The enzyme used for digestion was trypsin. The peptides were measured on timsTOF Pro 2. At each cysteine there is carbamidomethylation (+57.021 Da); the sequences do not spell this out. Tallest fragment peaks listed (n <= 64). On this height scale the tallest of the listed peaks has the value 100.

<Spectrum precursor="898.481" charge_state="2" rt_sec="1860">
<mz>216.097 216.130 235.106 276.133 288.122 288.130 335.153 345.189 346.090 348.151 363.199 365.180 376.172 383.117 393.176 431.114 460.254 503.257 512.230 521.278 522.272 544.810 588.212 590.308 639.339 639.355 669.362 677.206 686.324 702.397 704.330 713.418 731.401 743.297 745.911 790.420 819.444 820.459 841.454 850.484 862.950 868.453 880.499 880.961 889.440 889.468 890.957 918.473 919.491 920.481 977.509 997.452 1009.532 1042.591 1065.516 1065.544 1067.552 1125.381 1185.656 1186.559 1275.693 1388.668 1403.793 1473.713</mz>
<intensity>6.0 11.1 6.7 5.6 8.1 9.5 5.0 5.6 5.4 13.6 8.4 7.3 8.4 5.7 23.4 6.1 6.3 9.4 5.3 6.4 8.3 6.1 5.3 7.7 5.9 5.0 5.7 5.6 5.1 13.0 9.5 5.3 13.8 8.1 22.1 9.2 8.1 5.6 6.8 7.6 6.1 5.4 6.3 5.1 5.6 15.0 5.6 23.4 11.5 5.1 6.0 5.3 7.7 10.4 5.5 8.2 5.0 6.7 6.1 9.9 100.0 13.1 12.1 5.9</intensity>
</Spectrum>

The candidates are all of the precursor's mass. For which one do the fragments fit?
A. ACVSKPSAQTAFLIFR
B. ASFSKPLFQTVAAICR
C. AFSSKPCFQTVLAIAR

Answer: B
Per candidate, the matched b and y ions number 1 for A, 15 for B and 7 for C.

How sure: 99%
Fragment matches: 335.153 is y_2, 590.308 is y_5, 790.420 is y_7, 918.473 is y_8, 1065.544 is y_9, 1275.693 is y_11, 1403.793 is y_12, 702.397 is y_12^2, 745.911 is y_13^2, 819.444 is y_14^2, 862.950 is y_15^2, 393.176 is b_4, 521.278 is b_5, 731.401 is b_7, 639.355 is b_12^2, 288.130 is b_3-18, 503.257 is b_5-18, 365.180 is a_4, 889.468 is precursor-18^2, 235.106 is int SF, 276.133 is int FQ, 460.254 is int FSKP